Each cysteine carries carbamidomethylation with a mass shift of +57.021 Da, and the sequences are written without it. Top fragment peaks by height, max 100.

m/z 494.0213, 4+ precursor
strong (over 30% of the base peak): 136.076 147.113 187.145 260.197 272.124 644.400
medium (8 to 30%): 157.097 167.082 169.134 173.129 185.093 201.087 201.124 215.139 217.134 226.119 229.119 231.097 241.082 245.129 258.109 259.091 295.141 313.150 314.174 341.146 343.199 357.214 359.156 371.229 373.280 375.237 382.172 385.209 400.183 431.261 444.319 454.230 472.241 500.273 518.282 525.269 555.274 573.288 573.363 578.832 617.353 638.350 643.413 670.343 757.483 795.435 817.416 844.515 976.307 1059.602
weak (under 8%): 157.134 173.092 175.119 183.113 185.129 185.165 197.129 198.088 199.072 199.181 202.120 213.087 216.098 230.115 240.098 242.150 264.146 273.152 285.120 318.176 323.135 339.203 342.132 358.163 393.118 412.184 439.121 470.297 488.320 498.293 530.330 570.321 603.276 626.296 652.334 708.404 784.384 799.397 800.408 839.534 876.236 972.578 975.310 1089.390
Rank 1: TIQETPFPSQSIAEALIK
Certainty: 99%
Competing matches: none
Formula: C89H145N21O29
Mass error: +2.2 ppm
Matched intensity: 69%
Bond coverage: 16 of 17
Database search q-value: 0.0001
What each peak is:
m/z 147.113: y1
m/z 260.197: y2
m/z 373.280: y3
m/z 187.145: y3(2+)
m/z 444.319: y4
m/z 573.363: y5
m/z 644.400: y6
m/z 757.483: y7
m/z 844.515: y8
m/z 972.578: y9
m/z 1059.602: y10
m/z 578.832: y11(2+)
m/z 215.139: b2
m/z 343.199: b3
m/z 472.241: b4
m/z 573.288: b5
m/z 670.343: b6
m/z 817.416: b7
m/z 570.321: y11-NH3(2+)
m/z 197.129: b2-H2O
m/z 454.230: b4-H2O
m/z 555.274: b5-H2O
m/z 652.334: b6-H2O
m/z 799.397: b7-H2O
m/z 157.097: internal PS-CO
m/z 157.134: internal IA-CO
m/z 167.082: internal PS-H2O
m/z 173.092: internal AE-CO
m/z 173.129: internal SI-CO
m/z 183.113: internal SI-H2O
m/z 185.093: internal PS
m/z 185.129: internal IA
m/z 198.088: internal SQ-H2O
m/z 201.087: internal AE
m/z 201.124: internal SI
m/z 213.087: internal ET-H2O
m/z 216.098: internal SQ
m/z 217.134: internal PF-CO
m/z 230.115: internal QE-CO
m/z 231.097: internal ET
m/z 240.098: internal QE-H2O
m/z 242.150: internal IQ
m/z 245.129: internal PF
m/z 258.109: internal QE
m/z 272.124: internal AEA
m/z 295.141: internal PSQ-H2O
m/z 313.150: internal PSQ
m/z 314.174: internal IAE
m/z 341.146: internal QET-H2O
m/z 359.156: internal QET
m/z 385.209: internal IAEA
m/z 400.183: internal PSQS

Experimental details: Proteins were digested with trypsin. Fragmented using HCD.